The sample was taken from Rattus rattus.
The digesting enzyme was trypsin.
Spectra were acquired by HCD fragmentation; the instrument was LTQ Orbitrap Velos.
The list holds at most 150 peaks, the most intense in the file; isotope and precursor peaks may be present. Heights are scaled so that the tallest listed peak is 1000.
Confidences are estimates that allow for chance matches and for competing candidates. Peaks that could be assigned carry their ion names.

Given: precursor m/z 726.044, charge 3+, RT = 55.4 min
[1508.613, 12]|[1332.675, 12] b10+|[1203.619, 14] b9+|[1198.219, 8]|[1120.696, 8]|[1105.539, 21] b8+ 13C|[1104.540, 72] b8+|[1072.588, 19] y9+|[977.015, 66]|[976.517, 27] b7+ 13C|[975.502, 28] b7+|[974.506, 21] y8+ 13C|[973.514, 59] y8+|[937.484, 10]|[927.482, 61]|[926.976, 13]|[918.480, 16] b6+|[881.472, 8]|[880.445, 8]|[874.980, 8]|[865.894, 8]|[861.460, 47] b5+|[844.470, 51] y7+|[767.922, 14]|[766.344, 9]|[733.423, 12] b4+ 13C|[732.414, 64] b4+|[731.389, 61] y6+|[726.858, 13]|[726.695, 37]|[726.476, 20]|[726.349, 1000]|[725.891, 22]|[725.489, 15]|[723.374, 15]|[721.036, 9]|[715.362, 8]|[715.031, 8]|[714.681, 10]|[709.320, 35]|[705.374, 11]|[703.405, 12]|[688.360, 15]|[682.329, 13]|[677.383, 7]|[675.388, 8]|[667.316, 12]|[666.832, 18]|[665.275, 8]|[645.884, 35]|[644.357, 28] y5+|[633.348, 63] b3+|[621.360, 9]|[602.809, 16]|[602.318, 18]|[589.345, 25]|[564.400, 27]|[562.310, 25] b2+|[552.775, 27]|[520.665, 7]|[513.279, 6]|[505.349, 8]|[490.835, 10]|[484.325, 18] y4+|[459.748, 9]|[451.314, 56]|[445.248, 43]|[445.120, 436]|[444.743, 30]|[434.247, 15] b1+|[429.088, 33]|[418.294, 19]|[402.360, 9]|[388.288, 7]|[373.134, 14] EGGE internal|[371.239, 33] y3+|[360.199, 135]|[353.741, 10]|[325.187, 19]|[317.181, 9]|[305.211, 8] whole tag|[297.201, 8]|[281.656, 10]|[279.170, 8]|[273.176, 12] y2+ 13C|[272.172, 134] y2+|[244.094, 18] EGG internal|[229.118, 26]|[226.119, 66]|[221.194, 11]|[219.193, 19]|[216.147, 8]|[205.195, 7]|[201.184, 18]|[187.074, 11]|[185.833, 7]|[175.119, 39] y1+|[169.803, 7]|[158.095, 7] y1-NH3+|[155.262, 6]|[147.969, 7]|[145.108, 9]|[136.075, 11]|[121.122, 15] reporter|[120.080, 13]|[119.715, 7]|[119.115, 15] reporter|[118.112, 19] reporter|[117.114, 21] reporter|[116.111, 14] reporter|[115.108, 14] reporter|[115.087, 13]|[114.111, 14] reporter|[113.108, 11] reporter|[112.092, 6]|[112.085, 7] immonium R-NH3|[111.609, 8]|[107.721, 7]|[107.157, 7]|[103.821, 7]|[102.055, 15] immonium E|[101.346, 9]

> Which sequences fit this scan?
[iTRAQ8plex]-EQAVEGGEVELSC[Carbamidomethyl]LVPR
Chance of being right: 99%

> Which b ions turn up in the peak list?
b1, b2, b3, b4, b5, b6, b7, b8, b9 and b10.

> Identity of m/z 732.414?
The ion observed at m/z 732.414 is b4+. It represents the first 4 residues (EQAV), charge 1+.

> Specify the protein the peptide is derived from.
Cell adhesion molecule 4 (Cadm4, Q1WIM1, Rattus norvegicus), residues 133 to 149.

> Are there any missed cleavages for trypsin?
None.